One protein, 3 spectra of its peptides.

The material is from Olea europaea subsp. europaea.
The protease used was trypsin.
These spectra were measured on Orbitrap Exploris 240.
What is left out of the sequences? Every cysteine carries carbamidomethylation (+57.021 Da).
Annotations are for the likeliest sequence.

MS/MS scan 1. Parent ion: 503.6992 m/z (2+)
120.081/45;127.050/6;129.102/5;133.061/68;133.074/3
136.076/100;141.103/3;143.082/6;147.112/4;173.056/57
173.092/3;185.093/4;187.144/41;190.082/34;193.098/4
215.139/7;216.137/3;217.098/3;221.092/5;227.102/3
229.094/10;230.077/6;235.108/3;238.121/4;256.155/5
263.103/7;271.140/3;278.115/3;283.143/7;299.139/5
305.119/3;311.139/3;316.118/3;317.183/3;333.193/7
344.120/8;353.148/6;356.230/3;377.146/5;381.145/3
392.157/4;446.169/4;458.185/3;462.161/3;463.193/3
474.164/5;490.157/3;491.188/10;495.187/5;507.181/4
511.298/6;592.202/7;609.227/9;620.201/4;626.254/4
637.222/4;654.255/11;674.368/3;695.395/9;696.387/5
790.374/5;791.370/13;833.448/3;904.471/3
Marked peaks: 133.061: y1 | 190.082: y2 | 353.148: y3 | 263.103: b2 | 377.146: b3 | 491.188: b4 | 654.255: b5 | 173.056: y2-NH3 | 474.164: b4-NH3 | 637.222: b5-NH3 | 235.108: a2 | 463.193: a4 | 626.254: a5 | 495.187: parent-NH3 2+ | 193.098: int(YG-CO) | 221.092: int(YG) | 229.094: int(NN) | 230.077: int(DN) | 278.115: int(NY) | 344.120: int(DNN) | 392.157: int(NNY) | 507.181: int(DNNY) | 120.081: imm. F | 136.076: imm. Y
Rank 1: FDNNYYGN (secure, 98%)

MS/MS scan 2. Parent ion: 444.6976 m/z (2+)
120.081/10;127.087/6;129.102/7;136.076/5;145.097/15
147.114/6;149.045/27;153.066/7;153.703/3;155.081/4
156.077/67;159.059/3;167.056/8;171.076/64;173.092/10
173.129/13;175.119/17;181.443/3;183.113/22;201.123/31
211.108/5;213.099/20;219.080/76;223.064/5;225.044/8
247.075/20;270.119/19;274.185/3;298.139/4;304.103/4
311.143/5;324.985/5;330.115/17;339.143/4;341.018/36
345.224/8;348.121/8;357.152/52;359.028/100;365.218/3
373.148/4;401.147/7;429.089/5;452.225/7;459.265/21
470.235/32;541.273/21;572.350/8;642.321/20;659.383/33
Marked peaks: 156.077: y1 | 213.099: y2 | 270.119: y3 | 357.152: y4 | 470.235: y5 | 541.273: y6 | 642.321: y7 | 247.075: b2 | 348.121: b3 | 339.143: y4-H2O | 452.225: y5-H2O | 330.115: b3-H2O | 401.147: b4-H2O | 219.080: a2 | 145.097: int(TA-CO) | 155.081: int(TA-H2O) | 173.092: int(TA) | 173.129: int(LS-CO) | 183.113: int(LS-H2O) | 201.123: int(LS)
Rank 1: DMTALSGGH (secure, 99%)

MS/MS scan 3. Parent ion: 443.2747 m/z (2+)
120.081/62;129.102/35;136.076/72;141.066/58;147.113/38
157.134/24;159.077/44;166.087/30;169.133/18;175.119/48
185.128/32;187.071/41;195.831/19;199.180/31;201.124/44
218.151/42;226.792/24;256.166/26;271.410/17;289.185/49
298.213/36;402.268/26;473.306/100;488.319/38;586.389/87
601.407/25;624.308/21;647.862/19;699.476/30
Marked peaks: 147.113: y1 | 218.151: y2 | 289.185: y3 | 402.268: y4 | 473.306: y5 | 586.389: y6 | 699.476: y7 | 187.071: b2 | 129.102: y1-H2O | 201.124: y2-NH3 | 159.077: a2 | 157.134: int(LA-CO) | 185.128: int(LA) | 256.166: int(ALA) | 298.213: int(ILA)
Rank 1: ADILALAAK (secure, 99%)

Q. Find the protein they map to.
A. Peroxidase (OLEA9_A000398, A0A8S0QYF1).

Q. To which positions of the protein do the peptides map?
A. ADILALAAK (121-129), DMTALSGGH (184-192), FDNNYYGN (244-251).

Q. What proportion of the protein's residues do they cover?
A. Sequence coverage is 8% (26 of 317 residues).